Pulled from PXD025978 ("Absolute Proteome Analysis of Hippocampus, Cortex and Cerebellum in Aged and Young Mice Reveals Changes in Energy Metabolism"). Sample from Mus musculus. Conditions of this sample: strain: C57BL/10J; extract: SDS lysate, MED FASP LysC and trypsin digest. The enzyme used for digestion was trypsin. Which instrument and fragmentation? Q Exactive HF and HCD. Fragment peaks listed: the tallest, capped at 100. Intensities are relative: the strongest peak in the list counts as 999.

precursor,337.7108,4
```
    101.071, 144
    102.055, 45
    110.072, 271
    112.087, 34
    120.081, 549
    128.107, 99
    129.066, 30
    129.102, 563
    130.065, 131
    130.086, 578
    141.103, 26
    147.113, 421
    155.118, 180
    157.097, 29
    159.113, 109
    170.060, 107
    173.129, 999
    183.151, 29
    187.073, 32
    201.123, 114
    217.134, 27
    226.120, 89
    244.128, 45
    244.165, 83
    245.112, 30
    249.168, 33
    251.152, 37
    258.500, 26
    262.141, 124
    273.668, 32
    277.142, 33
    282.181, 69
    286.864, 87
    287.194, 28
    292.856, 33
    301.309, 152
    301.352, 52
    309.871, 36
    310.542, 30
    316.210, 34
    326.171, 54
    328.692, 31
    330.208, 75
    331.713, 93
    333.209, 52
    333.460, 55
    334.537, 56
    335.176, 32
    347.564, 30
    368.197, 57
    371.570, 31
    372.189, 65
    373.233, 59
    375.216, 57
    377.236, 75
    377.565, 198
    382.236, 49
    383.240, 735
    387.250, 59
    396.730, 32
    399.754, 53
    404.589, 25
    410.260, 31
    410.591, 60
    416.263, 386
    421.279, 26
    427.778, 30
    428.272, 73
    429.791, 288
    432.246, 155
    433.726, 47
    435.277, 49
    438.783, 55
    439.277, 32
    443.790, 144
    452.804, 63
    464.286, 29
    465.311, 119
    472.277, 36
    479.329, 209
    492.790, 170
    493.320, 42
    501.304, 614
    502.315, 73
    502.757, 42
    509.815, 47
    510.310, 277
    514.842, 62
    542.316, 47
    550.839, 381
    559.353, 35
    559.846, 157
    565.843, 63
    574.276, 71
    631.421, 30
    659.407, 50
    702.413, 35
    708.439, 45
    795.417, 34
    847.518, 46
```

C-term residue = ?
K, lysine.

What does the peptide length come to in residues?
Its length is 11 residues.

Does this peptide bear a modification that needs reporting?
No.

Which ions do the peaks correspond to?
{"110.072": "imm(H)", "112.087": "imm(R-NH3)", "129.102": "y_1-H2O", "130.086": "y_1-NH3", "147.113": "y_1", "173.129": "a_2", "201.123": "b_2", "244.128": "y_2-H2O", "245.112": "y_2-NH3", "262.141": "y_2", "292.856": "b_7^3", "326.171": "internal PLD", "333.209": "prec-H2O^4", "333.460": "prec-H2O^4 isotope", "373.233": "b_6-H2O^2", "382.236": "b_6^2", "383.240": "y_9^3", "416.263": "y_10^3", "427.778": "y_7^2", "438.783": "b_7^2", "472.277": "y_4", "565.843": "y_9-NH3^2"}

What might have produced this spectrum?
TVHRLRLPLDK
Reliability: 0.99

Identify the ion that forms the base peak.
The ion at m/z 173.129 is a_2, corresponding to the first 2 residues (TV), charge 1+, minus CO.

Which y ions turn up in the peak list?
y1, y2, y4, y7, y9 and y10.